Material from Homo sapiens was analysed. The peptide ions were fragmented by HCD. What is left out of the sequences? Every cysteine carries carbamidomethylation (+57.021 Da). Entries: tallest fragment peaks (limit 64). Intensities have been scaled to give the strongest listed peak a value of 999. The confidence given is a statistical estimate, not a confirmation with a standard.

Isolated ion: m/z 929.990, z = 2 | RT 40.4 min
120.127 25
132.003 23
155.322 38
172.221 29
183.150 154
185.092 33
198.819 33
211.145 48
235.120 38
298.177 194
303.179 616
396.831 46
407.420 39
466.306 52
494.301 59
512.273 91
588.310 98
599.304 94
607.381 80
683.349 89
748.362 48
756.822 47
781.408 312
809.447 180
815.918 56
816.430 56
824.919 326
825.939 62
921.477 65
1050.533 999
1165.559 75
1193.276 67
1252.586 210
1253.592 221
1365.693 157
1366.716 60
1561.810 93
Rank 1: PISPVLSDPHLDAVDQR 99%
Mods: none | Theoretical neutral mass: 1857.9585 Da | Matched intensity: 88% | Protein match: Glycosaminoglycan xylosylkinase (FAM20B, O75063) | Position in protein: 362-378 | Measured neutral mass: 1857.965 Da | Order not fixed by the main ion series: P1-I2, P4-V5, P9-H10, L11-D12, A13-D15, Q16-R17
Explained peaks: {"183.150": "a2", "185.092": "int(SP)", "211.145": "b2", "235.120": "int(PH)", "298.177": "b3", "303.179": "y2", "466.306": "a5", "494.301": "b5", "512.273": "int(PVLSD)", "588.310": "y5", "607.381": "b6", "683.349": "y12(2+)", "781.408": "y14(2+)", "809.447": "b8", "815.918": "y15-H2O(2+)", "816.430": "y7", "824.919": "y15(2+)", "921.477": "precursor-NH3(2+)", "1050.533": "y9", "1165.559": "y10", "1252.586": "y11", "1253.592": "y11 isotope", "1365.693": "y12", "1561.810": "y14"}